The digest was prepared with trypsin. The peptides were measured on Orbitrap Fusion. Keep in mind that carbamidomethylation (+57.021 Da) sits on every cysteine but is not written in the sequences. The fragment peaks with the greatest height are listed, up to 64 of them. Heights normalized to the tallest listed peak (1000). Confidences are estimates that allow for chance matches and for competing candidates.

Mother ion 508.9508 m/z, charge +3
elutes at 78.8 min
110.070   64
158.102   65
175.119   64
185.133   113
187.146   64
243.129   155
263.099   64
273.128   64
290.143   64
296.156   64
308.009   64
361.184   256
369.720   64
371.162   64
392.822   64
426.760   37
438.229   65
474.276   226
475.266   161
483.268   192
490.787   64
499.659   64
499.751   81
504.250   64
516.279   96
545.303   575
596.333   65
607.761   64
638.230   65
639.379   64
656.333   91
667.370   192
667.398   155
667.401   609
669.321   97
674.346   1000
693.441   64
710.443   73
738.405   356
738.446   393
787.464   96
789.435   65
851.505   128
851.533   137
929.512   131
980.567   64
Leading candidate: HFVVLAALEALADR (very strong, 99%)
Chemical formula: C70H113N19O19 | Precursor mass error: -10.1 ppm | Precursor neutral mass: 1523.831 Da | Order taken from the database: H1-V4
Marked peaks: 110.070 is imm H, 175.119 is y1, 290.143 is y2, 361.184 is y3, 369.720 is b7^2+, 474.276 is y4, 483.268 is b4, 490.787 is b9^2+, 545.303 is y5, 656.333 is y6-18, 667.398 is b6, 674.346 is y6, 851.505 is b8, 929.512 is y9, 980.567 is b9